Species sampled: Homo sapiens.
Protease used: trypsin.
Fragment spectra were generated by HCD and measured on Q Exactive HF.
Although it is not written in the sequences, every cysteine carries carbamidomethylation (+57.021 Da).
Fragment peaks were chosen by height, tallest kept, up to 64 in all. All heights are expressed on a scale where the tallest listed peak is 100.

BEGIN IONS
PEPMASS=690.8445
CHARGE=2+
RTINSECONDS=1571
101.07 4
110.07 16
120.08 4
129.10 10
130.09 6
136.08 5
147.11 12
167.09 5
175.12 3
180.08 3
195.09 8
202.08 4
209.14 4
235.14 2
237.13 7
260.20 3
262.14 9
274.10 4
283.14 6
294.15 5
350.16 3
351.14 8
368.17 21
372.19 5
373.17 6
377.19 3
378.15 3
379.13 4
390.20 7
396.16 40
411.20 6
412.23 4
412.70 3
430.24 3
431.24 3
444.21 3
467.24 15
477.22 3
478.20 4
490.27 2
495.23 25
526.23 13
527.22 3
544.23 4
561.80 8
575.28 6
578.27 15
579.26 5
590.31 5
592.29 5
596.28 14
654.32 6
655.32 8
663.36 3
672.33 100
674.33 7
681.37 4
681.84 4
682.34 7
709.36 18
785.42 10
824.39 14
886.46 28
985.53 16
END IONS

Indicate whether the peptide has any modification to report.
None to report.

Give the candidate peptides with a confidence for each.
SNGHVTIPGQQDK
Estimated confidence: 99%

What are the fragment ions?
101.07 -> Q immonium; 110.07 -> H immonium; 129.10 -> y1-H2O; 130.09 -> y1-NH3; 147.11 -> y1; 167.09 -> internal GH-CO; 195.09 -> internal GH; 202.08 -> b2; 209.14 -> internal HV-CO; 237.13 -> internal HV; 262.14 -> y2; 283.14 -> internal PGQ; 294.15 -> internal GHV; 368.17 -> a4; 372.19 -> y3-H2O; 373.17 -> y3-NH3; 378.15 -> b4-H2O; 379.13 -> b4-NH3; 390.20 -> y3; 396.16 -> b4; 411.20 -> internal PGQQ; 467.24 -> a5; 477.22 -> b5-H2O; 478.20 -> b5-NH3; 495.23 -> b5; 526.23 -> internal PGQQD; 561.80 -> y10²⁺; 575.28 -> y5; 578.27 -> b6-H2O; 590.31 -> y11²⁺; 596.28 -> b6; 654.32 -> y6-H2O; 672.33 -> y6; 681.37 -> a7; 681.84 -> prec-H2O²⁺; 709.36 -> b7; 785.42 -> y7; 886.46 -> y8; 985.53 -> y9

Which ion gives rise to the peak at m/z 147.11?
m/z 147.11 is labelled y1, which refers to the last residue (K), charge 1+.

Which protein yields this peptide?
Myosin-9 (MYH9, P35579), residues 304 to 316.

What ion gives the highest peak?
m/z 672.33 is assigned as y6, that is, the last 6 residues (PGQQDK), charge 1+.

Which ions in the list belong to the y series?
y1, y2, y3, y5, y6, y7, y8, y9, y10 and y11.